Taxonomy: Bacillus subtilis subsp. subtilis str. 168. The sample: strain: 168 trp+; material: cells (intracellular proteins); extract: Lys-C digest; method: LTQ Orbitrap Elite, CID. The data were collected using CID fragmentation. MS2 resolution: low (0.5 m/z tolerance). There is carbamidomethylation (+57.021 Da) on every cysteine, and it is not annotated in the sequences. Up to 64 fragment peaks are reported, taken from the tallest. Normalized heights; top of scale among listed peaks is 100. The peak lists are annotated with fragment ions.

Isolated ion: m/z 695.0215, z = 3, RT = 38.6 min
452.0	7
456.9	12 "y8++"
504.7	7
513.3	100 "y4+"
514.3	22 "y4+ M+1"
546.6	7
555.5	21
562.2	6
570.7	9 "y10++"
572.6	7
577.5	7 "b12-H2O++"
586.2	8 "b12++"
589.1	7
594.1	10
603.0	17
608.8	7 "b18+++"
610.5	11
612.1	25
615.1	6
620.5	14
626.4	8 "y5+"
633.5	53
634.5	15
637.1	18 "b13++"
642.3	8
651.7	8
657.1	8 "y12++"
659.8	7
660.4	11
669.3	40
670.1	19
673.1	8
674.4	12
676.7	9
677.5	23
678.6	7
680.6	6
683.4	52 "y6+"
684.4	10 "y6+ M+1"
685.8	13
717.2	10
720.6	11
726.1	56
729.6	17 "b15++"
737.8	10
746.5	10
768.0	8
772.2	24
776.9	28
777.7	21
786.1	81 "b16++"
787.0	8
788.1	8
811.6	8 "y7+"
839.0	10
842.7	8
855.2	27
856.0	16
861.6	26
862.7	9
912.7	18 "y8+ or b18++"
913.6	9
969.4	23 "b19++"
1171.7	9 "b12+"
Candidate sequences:
1. TFHTGGVAGDDITQGLPRIQ (highly likely, 90%)
Mods: none; Elemental formula: C90H143N27O30; Intensity explained: 38%; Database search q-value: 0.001; Species: Bacillus subtilis; Measured neutral mass: 2082.043 Da